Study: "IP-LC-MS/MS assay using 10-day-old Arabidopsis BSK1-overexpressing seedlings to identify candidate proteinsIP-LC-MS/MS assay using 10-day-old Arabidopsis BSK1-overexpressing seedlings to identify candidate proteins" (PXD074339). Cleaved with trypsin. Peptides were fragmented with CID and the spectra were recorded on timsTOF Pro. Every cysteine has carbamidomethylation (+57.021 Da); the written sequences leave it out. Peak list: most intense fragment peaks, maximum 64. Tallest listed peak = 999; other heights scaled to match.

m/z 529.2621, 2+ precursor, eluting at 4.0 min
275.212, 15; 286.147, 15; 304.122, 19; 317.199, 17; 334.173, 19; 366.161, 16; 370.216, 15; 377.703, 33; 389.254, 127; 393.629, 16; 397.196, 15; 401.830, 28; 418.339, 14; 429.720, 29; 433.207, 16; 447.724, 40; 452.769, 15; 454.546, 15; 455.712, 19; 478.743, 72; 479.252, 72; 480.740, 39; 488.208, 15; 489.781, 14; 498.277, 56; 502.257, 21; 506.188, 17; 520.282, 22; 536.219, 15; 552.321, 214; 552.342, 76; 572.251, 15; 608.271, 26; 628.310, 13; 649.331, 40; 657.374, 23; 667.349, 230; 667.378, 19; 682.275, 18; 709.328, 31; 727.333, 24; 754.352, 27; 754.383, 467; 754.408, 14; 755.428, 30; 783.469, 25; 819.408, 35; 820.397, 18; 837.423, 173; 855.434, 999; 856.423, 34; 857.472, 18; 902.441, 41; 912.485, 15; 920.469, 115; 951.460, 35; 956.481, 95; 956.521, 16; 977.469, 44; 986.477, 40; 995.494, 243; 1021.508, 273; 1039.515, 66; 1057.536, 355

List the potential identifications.
TTTSDYGGKK - 99%

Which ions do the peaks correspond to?
855.434 is y8 | 754.383 is y7 | 1057.536 is precursor | 667.349 is y6 | 552.321 is y5 | 837.423 is y8-H2O | 389.254 is y4 | 956.481 is y9 | 478.743 is y9^2 | 649.331 is y6-H2O | 334.173 is y6^2 | 488.208 is b5-H2O | 286.147 is b3-H2O | 275.212 is y2

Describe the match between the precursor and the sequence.
Calculated m/z: 529.2617; error: +0.8 ppm.